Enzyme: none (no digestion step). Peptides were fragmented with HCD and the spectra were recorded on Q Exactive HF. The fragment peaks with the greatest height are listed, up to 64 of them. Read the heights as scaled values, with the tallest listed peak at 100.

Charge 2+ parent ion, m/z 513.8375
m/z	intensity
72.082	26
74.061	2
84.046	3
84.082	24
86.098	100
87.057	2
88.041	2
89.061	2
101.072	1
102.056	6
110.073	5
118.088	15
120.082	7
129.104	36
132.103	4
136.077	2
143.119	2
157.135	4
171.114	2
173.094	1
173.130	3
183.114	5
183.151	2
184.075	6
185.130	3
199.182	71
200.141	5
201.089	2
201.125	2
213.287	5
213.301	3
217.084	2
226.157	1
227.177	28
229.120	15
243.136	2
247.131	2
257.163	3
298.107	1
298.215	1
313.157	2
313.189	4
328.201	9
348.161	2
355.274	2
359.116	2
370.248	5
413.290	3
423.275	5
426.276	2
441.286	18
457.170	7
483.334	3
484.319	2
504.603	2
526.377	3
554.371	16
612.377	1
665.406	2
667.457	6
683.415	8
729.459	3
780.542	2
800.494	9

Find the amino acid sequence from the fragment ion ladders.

For precursor m/z 513.8375 and charge 2+: neutral mass 1025.660 Da.

The y ladder begins at 19.018 (water plus a proton) and is read from the C-terminus:
y1 118.088: +99.070 = V
y2 247.131: +129.043 = E
y? 729.459: +482.328 = an unassigned stretch
y? 800.494: +71.035 = A
Mass difference, last y ion to MH+: 226.17 = tentatively L/I + L/I

Here is the b series, read from the N-terminus and starting from a proton (1.007):
b2 227.177: +226.170 = tentatively L/I + L/I
b3 298.215: +71.038 = A
b? 426.276: +128.061 = possibly Q, or A + G (order not shown)
b? 554.371: +128.095 = K
b? 667.457: +113.086 = L/I
b? 780.542: +113.085 = L/I
Step from the final b ion to the whole peptide (MH+ - H2O): 228.12 = possibly D + L/I, or E + V (order not shown)

That gives (226.170 Da)A(128.061 Da)KLLEV; these steps do not settle the rest. Any L could be I.

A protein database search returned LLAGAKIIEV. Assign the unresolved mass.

- LL: calculated 226.168, observed 226.170
- GA: calculated 128.059, observed 128.061
The whole peptide comes to 1025.648 Da, against 1025.660 measured.

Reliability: confident, 99%
Fragment matches: 72.082 Imm-V | 84.046 Imm-E-H2O | 84.082 Imm-K-NH3 | 86.098 Imm-L/I | 102.056 Imm-E | 118.088 y1+ | 157.135 int LA-CO | 185.130 int LA | 199.182 a2+ | 200.141 int AK | 227.177 b2+ | 229.120 y2-H2O+ | 243.136 int IE | 247.131 y2+ | 257.163 int GAK | 298.215 b3+ | 313.189 int LAGA | 328.201 int AGAK | 355.274 int KII | 370.248 int GAKI | 426.276 b5+ | 484.319 int KIIE | 526.377 a6+ | 554.371 b6+ | 667.457 b7+ | 729.459 y7+ | 780.542 b8+ | 800.494 y8+